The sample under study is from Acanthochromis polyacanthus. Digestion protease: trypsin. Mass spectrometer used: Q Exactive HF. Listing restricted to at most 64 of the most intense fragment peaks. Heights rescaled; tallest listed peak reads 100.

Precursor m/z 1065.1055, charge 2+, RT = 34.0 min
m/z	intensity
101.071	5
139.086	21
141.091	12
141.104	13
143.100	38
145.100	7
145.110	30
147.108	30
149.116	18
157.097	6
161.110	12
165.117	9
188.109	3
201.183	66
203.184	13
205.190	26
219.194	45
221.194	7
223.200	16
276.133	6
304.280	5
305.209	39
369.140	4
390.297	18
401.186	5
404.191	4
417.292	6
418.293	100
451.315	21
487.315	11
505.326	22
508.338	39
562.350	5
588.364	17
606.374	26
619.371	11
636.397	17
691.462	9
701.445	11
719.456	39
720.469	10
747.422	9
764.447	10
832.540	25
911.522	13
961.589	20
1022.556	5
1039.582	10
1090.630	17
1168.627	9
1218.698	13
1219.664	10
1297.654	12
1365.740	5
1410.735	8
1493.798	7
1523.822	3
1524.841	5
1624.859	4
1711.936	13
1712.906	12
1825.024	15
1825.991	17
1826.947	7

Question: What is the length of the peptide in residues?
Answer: 13 residues.

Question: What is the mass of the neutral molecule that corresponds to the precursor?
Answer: 2128.196 Da, which is the difference m/z − 1.00728 multiplied by 2.

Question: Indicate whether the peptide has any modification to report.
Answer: Yes, the peptide bears an iTRAQ 8-plex tag on the N-terminus and an iTRAQ 8-plex tag on K13.

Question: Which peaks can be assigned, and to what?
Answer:
451.315: y1+
508.338: y2+
636.397: y3+
764.447: y4+
911.522: y5+
1039.582: y6+
1168.627: y7+
1297.654: y8+
1410.735: y9+
1523.822: y10+
1624.859: y11+
1711.936: y12+
418.293: b1+
505.326: b2+
606.374: b3+
719.456: b4+
832.540: b5+
961.589: b6+
1090.630: b7+
1218.698: b8+
1365.740: b9+
1493.798: b10+
619.371: y3-NH3+
747.422: y4-NH3+
1022.556: y6-NH3+
487.315: b2-H2O+
588.364: b3-H2O+
701.445: b4-H2O+
390.297: a1+
691.462: a4+
276.133: int. QF
404.191: int. QFQ
101.071: immonium Q
305.209: whole tag

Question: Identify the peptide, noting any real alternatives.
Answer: (itraq8)-ISTLLEEQFQQGK(itraq8)
How sure: 0.99

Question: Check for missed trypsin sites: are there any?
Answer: Zero.